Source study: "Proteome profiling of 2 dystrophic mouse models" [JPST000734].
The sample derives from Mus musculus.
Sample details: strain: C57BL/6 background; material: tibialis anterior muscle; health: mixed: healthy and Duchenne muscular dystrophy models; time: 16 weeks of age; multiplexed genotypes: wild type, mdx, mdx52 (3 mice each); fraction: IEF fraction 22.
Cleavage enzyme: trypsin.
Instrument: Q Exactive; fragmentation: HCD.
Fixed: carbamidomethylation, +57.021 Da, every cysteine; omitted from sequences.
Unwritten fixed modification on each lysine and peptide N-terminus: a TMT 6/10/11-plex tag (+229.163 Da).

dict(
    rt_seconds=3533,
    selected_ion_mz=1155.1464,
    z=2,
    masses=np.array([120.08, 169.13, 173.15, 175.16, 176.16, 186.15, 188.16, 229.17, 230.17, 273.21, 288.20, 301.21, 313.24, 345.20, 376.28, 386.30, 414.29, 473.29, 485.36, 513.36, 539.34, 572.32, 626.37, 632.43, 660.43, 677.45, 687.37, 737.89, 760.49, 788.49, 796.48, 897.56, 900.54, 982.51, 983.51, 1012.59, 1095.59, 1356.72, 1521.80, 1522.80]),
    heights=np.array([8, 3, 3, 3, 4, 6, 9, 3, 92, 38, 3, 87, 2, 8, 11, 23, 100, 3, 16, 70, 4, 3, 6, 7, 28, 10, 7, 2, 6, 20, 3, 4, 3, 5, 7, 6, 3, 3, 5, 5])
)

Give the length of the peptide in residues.
It contains 16 residues.

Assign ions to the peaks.
ion	m/z
immonium F	120.08
intact tag	230.17
a1	273.21
b1	301.21
a2	386.30
b2	414.29
int. KD	473.29
a3	485.36
b3	513.36
a4	632.43
b4	660.43
a5	760.49
b5	788.49
int. PVTELK	897.56
b12^2	900.54
y6	982.51
y7	1095.59
y11	1521.80
y11 13C	1522.80

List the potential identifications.
ALVFQPVTELKDQTDF (very strong, 99%)

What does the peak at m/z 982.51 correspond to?
Assignment for m/z 982.51: y6, i.e. the last 6 residues (KDQTDF), charge 1+.